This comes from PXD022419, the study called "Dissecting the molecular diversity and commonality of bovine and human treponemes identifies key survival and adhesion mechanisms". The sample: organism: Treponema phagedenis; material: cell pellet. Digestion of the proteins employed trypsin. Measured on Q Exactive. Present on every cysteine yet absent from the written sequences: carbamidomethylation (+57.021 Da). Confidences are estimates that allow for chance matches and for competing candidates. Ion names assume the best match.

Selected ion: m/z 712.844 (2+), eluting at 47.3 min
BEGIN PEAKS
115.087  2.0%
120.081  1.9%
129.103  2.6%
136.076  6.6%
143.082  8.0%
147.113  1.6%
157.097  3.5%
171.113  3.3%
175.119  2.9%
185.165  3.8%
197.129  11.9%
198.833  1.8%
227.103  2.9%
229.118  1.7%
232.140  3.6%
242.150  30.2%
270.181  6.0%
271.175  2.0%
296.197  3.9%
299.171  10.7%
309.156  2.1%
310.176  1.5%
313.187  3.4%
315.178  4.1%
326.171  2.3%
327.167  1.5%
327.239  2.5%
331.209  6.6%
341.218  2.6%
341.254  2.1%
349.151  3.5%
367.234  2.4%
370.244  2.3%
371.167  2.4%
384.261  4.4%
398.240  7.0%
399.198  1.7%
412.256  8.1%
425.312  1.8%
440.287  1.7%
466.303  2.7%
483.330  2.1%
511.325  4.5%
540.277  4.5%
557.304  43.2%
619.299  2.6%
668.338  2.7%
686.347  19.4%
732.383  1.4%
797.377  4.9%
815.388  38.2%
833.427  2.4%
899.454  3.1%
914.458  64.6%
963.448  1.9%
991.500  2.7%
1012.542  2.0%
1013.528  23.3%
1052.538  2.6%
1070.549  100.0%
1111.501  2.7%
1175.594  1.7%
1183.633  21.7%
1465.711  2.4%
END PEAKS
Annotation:
136.076,imm(Y)
349.151,b3
899.454,y7-64
129.103,y1-18
963.448,y7
1175.594,y9-64
147.113,y1
310.176,y2
Ranked matches:
  NAYLYM(+15.99)TEIYK (high)
Modifications: oxidation on M6; Chemical formula: C66H97N13O20S; From protein: Uncharacterized protein (FUT82_06465, A0A0B7GV07); Location: 37-47; Precursor neutral mass: 1423.673 Da; Residues whose order the peaks leave open: N1-Y3, Y5-I9
Probable co-eluting peptide: AAVIGVVEEPEVGR/2 at m/z 712.89, with b2 143.082, y1 175.119, y2 232.140, b3 242.150, y3 331.209, b5 412.256, b6 511.325, y5 557.304, y6 686.347, y7 815.388, y8 914.458, y9 1013.528, y10 1070.549, y11 1183.633